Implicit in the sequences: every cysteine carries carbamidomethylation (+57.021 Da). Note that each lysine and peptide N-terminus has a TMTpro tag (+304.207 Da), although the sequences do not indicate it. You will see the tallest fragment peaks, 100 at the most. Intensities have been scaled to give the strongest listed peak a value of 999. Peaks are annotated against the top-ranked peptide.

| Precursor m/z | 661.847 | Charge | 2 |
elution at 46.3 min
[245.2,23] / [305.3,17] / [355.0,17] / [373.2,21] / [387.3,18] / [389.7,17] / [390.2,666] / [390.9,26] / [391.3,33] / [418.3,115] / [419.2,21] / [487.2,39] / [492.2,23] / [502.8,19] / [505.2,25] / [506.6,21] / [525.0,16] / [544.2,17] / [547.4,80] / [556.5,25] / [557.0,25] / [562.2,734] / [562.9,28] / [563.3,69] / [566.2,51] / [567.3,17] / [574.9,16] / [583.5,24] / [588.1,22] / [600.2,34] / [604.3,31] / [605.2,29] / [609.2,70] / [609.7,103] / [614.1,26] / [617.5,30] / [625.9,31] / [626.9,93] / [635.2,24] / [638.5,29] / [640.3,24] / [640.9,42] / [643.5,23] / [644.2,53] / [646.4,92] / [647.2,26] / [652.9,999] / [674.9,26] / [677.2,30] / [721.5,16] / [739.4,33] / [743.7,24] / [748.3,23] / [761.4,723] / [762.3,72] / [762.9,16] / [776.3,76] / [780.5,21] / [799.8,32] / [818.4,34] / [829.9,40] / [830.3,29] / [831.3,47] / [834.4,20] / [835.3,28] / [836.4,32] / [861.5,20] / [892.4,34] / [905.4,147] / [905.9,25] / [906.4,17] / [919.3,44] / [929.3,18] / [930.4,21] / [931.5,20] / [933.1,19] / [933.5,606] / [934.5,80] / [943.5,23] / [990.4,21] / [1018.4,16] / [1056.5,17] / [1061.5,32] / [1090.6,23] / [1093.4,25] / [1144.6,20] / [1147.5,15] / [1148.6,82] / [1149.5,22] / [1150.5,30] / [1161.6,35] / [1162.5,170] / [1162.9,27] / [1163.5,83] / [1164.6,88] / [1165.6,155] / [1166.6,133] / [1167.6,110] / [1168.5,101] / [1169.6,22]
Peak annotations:
652.9  prec-H2O^2+
562.2  y6
761.4  b4
390.2  y4
933.5  b6
905.4  y9
418.3  b1
646.4  b3
1148.6  b9
934.5  b6 isotope
547.4  b2
776.3  y8
762.3  b4 isotope
487.2  y5-H2O
818.4  b5
1061.5  b8
677.2  y7
505.2  y5
1149.5  b9 isotope
419.2  b1 isotope
373.2  y4-NH3
990.4  b7
Shortlist:
1) IEVDGDGASR 0.99
Calculated monoisotopic mass: 1321.6798 Da
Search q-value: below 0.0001
From protein: 2-phospho-L-lactate guanylyltransferase (KY5_5734c, A0A291QGL8)
Residues: 48-57
Protein's organism: Streptomyces formicae
Precursor neutral mass: 1321.679 Da

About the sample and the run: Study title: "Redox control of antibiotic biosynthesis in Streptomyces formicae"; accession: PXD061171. The sample comes from Streptomyces formicae. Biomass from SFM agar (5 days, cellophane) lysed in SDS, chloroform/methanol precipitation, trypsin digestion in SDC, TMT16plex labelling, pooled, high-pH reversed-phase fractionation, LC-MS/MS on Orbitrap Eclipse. Experimental condition: material: whole-cell biomass; medium: SFM agar; time: 5 days growth. Protease: trypsin. Acquisition details: instrument Orbitrap Eclipse, fragmentation CID. Fragments were measured at unit resolution, so match them within 0.5 m/z.